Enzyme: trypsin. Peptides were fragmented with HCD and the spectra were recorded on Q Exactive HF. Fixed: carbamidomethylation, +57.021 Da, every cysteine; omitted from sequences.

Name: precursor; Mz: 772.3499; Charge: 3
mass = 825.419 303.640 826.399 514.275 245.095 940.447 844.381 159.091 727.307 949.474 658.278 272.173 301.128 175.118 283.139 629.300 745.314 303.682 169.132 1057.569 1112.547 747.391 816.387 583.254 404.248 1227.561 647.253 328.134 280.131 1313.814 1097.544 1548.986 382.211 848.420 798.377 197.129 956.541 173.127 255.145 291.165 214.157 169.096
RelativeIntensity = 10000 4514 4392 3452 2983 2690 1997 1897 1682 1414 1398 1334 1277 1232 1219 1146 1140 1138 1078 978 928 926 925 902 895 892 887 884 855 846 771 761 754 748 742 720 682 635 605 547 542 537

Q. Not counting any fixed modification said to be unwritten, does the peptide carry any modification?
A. Yes (oxidation on M9).

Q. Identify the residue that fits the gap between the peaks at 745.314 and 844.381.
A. The gap is 99.067, which matches valine (V), residue mass 99.068.

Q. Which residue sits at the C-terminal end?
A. The residue is arginine (R).

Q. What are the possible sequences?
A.
* HYDLESVPM[Oxidation]TWDPVDQNPR | 99%

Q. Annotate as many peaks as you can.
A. 175.12 -> y1 | 272.17 -> y2 | 514.28 -> y4 | 629.30 -> y5 | 825.42 -> y7 | 940.45 -> y8 | 1227.56 -> y10 | 301.13 -> b2 | 658.28 -> b5 | 745.31 -> b6 | 844.38 -> b7 | 255.15 -> y2-NH3 | 727.31 -> b6-H2O | 816.39 -> a7 | 169.13 -> int. VP-CO | 197.13 -> int. VP | 245.10 -> int. PM[Oxidation] | 159.09 -> imm W